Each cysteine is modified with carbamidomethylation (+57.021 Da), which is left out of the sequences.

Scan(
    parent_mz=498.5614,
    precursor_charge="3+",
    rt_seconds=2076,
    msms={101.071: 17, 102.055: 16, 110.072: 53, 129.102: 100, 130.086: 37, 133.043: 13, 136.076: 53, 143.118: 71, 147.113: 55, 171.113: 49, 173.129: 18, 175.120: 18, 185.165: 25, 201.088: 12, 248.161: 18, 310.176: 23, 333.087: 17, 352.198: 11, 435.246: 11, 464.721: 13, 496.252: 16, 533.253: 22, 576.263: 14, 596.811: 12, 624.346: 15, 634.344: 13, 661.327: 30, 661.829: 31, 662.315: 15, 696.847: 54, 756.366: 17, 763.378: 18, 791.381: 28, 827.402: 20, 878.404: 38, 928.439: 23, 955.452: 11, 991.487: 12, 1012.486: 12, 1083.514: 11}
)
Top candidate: VAGDCLDEAQCKK (confidence 0.99)
Modifications: only the fixed ones
Molecular formula: C59H100N18O23S2
Error: -1.8 ppm
Share of listed intensity explained: 45%
Cleavages seen: 6 of 12
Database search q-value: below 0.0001
Protein: Uncharacterized protein (DPMN_113002, A0A9D4KGP5)
Position in protein: 26-38
Stretches of unproven order: V1-A2, G3-D4, E8-K12
Fragment assignments: 101.07 is Imm-Q | 102.06 is Imm-E | 129.10 is y1-H2O | 130.09 is y1-NH3 | 133.04 is Imm-C(cam) | 143.12 is a2 | 147.11 is y1 | 171.11 is b2 | 333.09 is internal-GDC | 496.25 is y8++ | 576.26 is y9++ | 763.38 is y6 | 878.40 is y7 | 991.49 is y8

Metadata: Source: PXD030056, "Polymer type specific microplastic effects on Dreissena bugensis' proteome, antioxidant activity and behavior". Source species: Dreissena rostriformis bugensis. Digestion was done with trypsin. Acquisition was done on Q Exactive HF-X.